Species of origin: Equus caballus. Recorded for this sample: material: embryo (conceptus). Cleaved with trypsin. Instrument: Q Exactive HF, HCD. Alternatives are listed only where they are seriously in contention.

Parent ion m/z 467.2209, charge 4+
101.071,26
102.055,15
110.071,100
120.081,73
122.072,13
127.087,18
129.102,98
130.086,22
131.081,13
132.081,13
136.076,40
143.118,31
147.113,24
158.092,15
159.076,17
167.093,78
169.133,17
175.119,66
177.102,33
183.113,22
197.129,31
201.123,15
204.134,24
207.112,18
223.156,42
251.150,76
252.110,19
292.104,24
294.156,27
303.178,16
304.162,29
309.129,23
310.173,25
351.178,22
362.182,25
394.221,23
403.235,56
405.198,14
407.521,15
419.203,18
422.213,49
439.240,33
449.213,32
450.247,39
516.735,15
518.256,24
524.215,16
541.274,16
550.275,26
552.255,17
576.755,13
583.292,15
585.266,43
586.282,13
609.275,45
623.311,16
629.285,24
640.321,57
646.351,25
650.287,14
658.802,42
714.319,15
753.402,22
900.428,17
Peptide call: [Carbamidomethyl]-HGGLQFHRDDQDVER (confidence 35%); H[Carbamidomethyl]GGLQFHRDDQDVER (confidence 35%); other (confidence 30%)
Same sequence; the site is what is uncertain.
Fragment matches, taking the likeliest candidate:
101.071 → imm Q
102.055 → imm E
110.071 → imm H
120.081 → imm F
158.092 → y1-NH3+
167.093 → a1+
175.119 → y1+
252.110 → b2+
304.162 → y2+
309.129 → b3+
394.221 → a4+
403.235 → y3+
407.521 → b10+++
422.213 → b4+
516.735 → y8++
518.256 → y4+
550.275 → b5+
576.755 → y9-NH3++
585.266 → y9++
629.285 → y5-NH3+
650.287 → y10-NH3++
658.802 → y10++
714.319 → y11-NH3++